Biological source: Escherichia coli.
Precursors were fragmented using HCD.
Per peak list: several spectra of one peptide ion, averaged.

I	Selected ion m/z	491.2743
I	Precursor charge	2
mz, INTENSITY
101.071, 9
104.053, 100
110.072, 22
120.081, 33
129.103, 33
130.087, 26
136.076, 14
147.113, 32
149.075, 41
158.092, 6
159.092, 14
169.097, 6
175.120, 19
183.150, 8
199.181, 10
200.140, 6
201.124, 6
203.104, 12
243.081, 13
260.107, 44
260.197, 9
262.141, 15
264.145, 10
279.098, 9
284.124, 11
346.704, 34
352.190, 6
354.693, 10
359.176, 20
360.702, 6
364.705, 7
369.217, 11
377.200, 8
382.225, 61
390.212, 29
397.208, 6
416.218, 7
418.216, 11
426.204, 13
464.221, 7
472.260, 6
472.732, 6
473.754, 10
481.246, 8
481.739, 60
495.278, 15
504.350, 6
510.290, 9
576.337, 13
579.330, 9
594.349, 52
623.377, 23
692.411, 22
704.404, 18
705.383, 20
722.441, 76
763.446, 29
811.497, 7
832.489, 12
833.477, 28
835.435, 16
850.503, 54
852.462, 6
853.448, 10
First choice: MQVILLDK plus a sodium ion in place of a proton (+21.982 Da), site not determined - very high, 99%
Protein: Large ribosomal subunit protein bL9 (rplI, P0A7R1)
Location: 1-8
Species: Escherichia coli
Fragment matches: 147.113 y1 +K | 284.124 y2 +D(na) | 397.208 y3 +L | 510.290 y4 +L | 623.377 y5 +I | 722.441 y6 +V | 850.503 y7 +Q | 260.107 b2 +MQ | 359.176 b3 +V | 472.260 b4 +I | 835.435 b7 +LLD(na) | 129.103 y1-18 | 130.087 y1-17 | 832.489 y7-18 | 833.477 y7-17 | 243.081 b2-17 | 101.071 imm. Q | 104.053 imm. M